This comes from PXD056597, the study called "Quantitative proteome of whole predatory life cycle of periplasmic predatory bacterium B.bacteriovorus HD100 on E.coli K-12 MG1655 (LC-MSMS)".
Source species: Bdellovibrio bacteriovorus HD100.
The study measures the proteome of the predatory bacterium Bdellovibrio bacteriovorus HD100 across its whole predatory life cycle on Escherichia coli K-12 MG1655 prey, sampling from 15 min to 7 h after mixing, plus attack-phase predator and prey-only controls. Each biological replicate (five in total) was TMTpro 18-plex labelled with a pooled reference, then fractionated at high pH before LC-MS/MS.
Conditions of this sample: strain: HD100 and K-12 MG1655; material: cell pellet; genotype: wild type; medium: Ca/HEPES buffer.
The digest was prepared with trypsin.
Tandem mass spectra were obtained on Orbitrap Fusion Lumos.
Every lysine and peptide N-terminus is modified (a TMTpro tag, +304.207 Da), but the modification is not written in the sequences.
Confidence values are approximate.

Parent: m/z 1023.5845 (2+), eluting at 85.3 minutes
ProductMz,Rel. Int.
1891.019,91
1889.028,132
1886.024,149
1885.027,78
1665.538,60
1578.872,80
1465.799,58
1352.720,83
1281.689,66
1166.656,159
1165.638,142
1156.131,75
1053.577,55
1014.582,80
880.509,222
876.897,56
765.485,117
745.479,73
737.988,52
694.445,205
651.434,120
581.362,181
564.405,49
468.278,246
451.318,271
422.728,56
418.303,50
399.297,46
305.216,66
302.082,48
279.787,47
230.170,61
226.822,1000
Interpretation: YLLADLGDTESLK [99%]
Formula: C80[13C]14H154N16[15N]4O29
Theoretical neutral mass: 2045.1542 Da
Mass error: +0.1 ppm
Explained intensity: 51%
Protein's organism: Bdellovibrio bacteriovorus
Residues whose order the peaks leave open: G7-D8, T9-E10
Peak assignments:
intact tag 305.216
y_1 451.318
b_1 468.278
y_2 564.405
b_2 581.362
y_3 651.434
b_3 694.445
b_4 765.485
b_5 880.509
precursor-H2O++ 1014.582
y_7 1053.577
b_8 1165.638
y_8 1166.656
y_9 1281.689
y_10 1352.720
y_11 1465.799
y_12 1578.872